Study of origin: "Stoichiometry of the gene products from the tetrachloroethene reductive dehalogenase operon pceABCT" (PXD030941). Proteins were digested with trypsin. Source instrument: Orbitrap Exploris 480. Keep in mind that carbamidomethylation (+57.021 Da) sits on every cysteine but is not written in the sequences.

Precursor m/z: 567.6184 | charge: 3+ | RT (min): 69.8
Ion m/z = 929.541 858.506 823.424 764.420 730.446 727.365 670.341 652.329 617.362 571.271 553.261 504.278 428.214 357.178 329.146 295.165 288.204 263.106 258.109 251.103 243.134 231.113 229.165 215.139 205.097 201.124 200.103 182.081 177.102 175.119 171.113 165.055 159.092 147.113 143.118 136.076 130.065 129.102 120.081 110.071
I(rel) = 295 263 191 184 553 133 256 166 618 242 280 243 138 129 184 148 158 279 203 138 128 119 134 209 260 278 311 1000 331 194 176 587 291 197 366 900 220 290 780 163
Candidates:
  AADYSSAGTIEFLLDK 60%
  other 40%
Precursor neutral mass: 1699.833 Da
Matched peaks: 147.113 (y1+); 764.420 (y6+); 258.109 (b3+); 129.102 (y1-H2O+); 617.362 (y5-H2O+); 120.081 (immonium F); 136.076 (immonium Y)